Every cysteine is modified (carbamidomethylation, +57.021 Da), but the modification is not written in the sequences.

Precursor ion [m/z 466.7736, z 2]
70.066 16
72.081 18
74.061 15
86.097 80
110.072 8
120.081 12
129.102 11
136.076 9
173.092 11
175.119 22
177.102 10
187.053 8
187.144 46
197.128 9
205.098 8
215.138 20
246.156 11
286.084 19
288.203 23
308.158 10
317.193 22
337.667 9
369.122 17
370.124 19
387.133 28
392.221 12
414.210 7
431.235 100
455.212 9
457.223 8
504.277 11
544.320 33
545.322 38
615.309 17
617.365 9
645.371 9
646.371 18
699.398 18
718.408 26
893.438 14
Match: LTTLTDLR - near certain
Mass error: -1.3 ppm
Precursor neutral mass: 931.533 Da
Residues whose order the peaks leave open: L1-T2, T5-D6
Fragment ions: y1 at 175.119, y2 at 288.203, y4 at 504.277, y5 at 617.365, y6 at 718.408, b2 at 215.138, b2-H2O at 197.128, a2 at 187.144, imm(T) at 74.061, imm(L/I) at 86.097

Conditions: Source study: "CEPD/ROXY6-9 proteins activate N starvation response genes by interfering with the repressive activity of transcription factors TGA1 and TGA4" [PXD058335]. Sample source (organism): Arabidopsis thaliana. Protein cleavage by trypsin. Data were collected on Q Exactive HF. Charge deconvolution was applied to those fragments whose charge was readable.